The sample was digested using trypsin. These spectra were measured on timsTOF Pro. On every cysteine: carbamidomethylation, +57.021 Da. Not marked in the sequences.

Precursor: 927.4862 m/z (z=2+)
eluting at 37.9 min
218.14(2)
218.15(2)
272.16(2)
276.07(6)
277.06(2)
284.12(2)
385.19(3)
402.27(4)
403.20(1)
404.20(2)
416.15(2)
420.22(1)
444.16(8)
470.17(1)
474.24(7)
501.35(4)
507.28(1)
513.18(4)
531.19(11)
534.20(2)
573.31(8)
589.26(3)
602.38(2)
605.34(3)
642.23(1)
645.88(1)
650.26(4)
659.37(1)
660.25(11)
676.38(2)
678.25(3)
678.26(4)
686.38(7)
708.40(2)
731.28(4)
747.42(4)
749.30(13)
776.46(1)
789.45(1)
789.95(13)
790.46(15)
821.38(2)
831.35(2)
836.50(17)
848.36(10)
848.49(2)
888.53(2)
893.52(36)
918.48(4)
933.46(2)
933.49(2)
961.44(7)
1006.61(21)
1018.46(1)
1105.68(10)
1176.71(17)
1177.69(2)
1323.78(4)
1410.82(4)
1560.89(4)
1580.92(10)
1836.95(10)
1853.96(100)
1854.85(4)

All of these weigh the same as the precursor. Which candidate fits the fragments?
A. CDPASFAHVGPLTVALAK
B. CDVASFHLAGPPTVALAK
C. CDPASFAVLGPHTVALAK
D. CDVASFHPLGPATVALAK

Chosen: C (CDPASFAVLGPHTVALAK). b and y ion matches: 14 for A, 6 for B, 20 for C and 6 for D.

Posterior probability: 0.99
Fragment matches:
218.15 y2 +AK
402.27 y4 +AL
501.35 y5 +V
602.38 y6 +T
836.50 y8 +PH
893.52 y9 +G
1006.61 y10 +L
1105.68 y11 +V
1176.71 y12 +A
1323.78 y13 +F
1410.82 y14 +S
789.95 y16²⁺ +PA
276.07 b2 +CD
444.16 b4 +PA
531.19 b5 +S
678.25 b6 +F
749.30 b7 +A
848.36 b8 +V
961.44 b9 +L
1018.46 b10 +G
1560.89 y16-H2O
513.18 b5-H2O
660.25 b6-H2O
731.28 b7-H2O
650.26 a6
918.48 precursor-H2O²⁺
1853.96 precursor
284.12 int DPA
403.20 int PASF
474.24 int PASFA
573.31 int PASFAV
790.46 y16²⁺+i